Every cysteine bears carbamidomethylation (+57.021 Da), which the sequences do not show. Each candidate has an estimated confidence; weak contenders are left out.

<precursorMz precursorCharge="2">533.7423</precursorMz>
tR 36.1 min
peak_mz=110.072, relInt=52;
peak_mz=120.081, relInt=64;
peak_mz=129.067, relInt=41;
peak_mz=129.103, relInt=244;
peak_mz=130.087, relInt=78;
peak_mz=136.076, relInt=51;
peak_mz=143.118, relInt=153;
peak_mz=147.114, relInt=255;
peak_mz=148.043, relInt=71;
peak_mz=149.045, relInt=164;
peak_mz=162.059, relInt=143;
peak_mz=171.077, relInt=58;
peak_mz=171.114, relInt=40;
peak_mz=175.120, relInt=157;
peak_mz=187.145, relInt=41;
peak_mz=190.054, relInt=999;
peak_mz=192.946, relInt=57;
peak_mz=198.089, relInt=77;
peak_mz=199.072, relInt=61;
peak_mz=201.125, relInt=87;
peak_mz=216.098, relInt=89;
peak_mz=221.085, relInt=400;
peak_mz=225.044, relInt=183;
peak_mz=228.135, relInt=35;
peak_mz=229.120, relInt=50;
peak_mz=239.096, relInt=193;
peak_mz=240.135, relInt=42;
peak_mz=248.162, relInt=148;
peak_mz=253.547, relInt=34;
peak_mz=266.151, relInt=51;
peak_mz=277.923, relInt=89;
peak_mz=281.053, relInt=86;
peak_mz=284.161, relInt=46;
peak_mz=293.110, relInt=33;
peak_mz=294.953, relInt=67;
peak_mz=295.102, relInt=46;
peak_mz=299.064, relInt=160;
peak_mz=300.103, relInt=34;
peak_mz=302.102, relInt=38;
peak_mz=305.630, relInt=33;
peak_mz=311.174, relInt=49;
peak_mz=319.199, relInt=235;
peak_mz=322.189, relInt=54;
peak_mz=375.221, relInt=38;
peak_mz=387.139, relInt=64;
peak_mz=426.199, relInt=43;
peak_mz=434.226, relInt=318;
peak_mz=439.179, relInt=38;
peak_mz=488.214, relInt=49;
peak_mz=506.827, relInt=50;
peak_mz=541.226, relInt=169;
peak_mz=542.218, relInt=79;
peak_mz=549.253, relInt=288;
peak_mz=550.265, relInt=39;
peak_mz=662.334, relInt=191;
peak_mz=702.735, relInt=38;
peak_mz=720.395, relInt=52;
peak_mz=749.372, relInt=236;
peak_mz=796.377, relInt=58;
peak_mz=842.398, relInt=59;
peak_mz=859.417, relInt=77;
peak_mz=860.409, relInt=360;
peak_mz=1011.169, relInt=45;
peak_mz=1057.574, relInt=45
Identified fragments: 147.114 y1, 248.162 y2, 319.199 y3, 434.226 y4, 549.253 y5, 662.334 y6, 749.372 y7, 190.054 b1, 129.103 y1-H2O, 130.087 y1-NH3, 859.417 y8-H2O, 860.409 y8-NH3, 300.103 b2-H2O, 387.139 b3-H2O, 162.059 a1, 198.089 int. QS-H2O, 201.125 int. SL, 216.098 int. QS, 229.120 int. LD, 302.102 int. DDA
Candidate: [+42.0106]-M[+15.9949]QSLDDATK
Estimated confidence: confident
Could also be: none
Calculated mass: 1065.4648 Da | Share of listed intensity explained: 54% | Bond coverage: 8 of 8 | Protein match: Spindle assembly abnormal protein 6 homolog (SASS6, Q6UVJ0) | Residues: 168-176 | Taxon: Homo sapiens | Precursor neutral mass: 1065.470 Da | Residues whose order the peaks leave open: none

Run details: Organism: Homo sapiens. Fragmentation mode: HCD.